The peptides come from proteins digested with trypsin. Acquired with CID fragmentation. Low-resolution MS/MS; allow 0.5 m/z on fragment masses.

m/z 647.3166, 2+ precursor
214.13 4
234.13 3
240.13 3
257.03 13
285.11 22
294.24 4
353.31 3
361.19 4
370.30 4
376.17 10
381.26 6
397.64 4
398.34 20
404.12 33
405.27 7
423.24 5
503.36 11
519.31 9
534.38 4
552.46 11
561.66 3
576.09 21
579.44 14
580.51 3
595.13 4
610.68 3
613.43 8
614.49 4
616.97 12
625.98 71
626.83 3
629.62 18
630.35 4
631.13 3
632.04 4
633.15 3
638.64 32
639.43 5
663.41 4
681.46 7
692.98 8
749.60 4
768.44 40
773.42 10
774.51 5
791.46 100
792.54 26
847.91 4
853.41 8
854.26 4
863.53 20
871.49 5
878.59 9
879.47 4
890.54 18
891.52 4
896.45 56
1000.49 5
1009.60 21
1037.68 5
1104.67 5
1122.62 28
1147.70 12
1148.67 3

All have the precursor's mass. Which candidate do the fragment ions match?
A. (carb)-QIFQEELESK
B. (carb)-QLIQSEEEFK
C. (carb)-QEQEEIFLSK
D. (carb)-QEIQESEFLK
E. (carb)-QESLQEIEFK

Answer: B
Matches (b and y ions) = 6 for A, 15 for B, 4 for C, 3 for D and 9 for E.

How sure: probable, 90%
Fragment assignments:
b2 285.11
y2 294.24
a3 370.30
b3-NH3 381.26
b3 398.34
y3 423.24
y4-H2O 534.38
y4 552.46
b5 613.43
b5 iso1 614.49
precursor-H2O++ 638.64
y5-H2O 663.41
y5 681.46
y6 768.44
b7-H2O 853.41
b7-H2O iso1 854.26
b7 871.49
y7 896.45
b8 1000.49
y8 1009.60
y9-H2O 1104.67
y9 1122.62
b9 1147.70
b9 iso1 1148.67